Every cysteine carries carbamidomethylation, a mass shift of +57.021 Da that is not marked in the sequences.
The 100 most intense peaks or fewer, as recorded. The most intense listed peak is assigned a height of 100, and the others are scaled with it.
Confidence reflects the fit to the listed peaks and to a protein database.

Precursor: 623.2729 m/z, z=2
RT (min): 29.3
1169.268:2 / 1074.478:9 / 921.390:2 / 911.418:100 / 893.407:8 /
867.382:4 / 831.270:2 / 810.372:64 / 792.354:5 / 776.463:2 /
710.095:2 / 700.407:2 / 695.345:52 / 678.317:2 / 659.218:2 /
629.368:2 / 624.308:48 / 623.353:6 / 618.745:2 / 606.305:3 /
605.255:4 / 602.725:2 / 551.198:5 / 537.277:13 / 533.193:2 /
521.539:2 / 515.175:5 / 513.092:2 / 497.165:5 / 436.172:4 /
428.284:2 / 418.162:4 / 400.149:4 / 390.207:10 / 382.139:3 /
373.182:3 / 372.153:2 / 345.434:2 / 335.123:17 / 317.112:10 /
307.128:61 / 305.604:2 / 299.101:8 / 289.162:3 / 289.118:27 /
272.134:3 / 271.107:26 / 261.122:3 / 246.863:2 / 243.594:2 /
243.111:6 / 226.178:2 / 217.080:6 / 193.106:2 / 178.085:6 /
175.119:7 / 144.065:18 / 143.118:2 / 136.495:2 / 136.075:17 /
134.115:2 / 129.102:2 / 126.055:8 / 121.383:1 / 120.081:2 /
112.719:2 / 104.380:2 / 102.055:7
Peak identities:
- 175.119: y1
- 289.162: y2
- 390.207: y3
- 537.277: y4
- 695.345: y6
- 810.372: y7
- 911.418: y8
- 1074.478: y9
- 335.123: b2
- 436.172: b3
- 551.198: b4
- 272.134: y2-17
- 373.182: y3-17
- 678.317: y6-17
- 792.354: y7-18
- 893.407: y8-18
- 317.112: b2-18
- 418.162: b3-18
- 144.065: a1
- 307.128: a2
- 217.080: internal-TD
- 102.055: imm. E
- 120.081: imm. F
- 136.075: imm. Y
Peptide: [Acetyl]-EYTDASFTNR
Estimated confidence: very high
Monoisotopic mass: 1244.5309 Da
Precursor mass error: +0.2 ppm
Bonds covered: 8 of 9
Measured neutral mass: 1244.531 Da
Stretches of unproven order: A5-S6

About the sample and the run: Sample organism: Homo sapiens. The protein sample was treated with trypsin for digestion. These are HCD spectra.